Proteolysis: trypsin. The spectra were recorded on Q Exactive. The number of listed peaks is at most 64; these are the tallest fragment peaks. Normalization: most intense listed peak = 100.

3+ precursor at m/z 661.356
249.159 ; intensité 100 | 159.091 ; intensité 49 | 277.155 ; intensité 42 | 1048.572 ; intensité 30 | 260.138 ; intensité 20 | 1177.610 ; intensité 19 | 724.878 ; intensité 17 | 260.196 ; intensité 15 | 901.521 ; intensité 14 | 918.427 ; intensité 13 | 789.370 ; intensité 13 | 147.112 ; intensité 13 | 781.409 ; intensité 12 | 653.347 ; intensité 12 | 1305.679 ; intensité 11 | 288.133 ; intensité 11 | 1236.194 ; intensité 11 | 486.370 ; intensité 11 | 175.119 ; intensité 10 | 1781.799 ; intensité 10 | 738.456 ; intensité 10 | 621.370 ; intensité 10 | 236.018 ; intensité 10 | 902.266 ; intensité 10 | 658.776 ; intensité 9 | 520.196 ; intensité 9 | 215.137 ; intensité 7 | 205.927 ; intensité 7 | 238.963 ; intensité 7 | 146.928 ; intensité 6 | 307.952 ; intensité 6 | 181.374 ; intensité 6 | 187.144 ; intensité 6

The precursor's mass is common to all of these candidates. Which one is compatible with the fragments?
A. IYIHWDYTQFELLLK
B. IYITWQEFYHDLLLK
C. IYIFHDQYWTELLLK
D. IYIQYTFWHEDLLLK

B = IYITWQEFYHDLLLK.

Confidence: 90%
Peaks accounted for: 147.11 [y1], 260.20 [y2], 187.14 [y3^2], 486.37 [y4], 738.46 [y6], 901.52 [y7], 1048.57 [y8], 1177.61 [y9], 1305.68 [y10], 653.35 [y10^2], 277.16 [b2], 249.16 [a2], 215.14 [internal IT], 260.14 [internal TW-CO], 288.13 [internal TW], 159.09 [immonium W]